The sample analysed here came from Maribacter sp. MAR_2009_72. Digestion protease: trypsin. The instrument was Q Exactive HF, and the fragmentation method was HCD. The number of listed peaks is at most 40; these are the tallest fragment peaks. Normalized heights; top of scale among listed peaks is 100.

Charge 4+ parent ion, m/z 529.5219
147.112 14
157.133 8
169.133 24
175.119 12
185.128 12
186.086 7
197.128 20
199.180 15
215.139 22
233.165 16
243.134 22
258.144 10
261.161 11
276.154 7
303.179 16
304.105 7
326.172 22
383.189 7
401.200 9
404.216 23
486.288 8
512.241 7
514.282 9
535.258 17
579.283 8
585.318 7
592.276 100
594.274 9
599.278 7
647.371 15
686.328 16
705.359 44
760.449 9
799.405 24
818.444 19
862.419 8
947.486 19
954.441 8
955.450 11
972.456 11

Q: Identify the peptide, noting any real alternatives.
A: {"IETGIANTGDPVEIIGMGAEK": "99%"}

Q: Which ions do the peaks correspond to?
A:
147.112: y(1)
157.133: int. IA-CO
169.133: int. PV-CO
185.128: int. IA
186.086: int. AN
197.128: int. PV
215.139: a(2)
243.134: b(2)
258.144: y(2)-H2O
276.154: y(2)
326.172: b(3)-H2O
383.189: b(4)-H2O
401.200: b(4)
404.216: y(4)
486.288: a(5)
514.282: b(5)
535.258: y(5)
585.318: b(6)
592.276: y(6)
705.359: y(7)
818.444: y(8)
947.486: y(9)
954.441: b(10)-H2O
955.450: b(10)-NH3
972.456: b(10)

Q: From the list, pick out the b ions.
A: b2, b4, b5, b6 and b10.

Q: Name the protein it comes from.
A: Elongation factor Tu (tuf, A0A1H4J9K4, Maribacter dokdonensis), residues 232 to 252.

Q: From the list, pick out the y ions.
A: y1, y2, y4, y5, y6, y7, y8 and y9.

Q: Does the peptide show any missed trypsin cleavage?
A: Zero.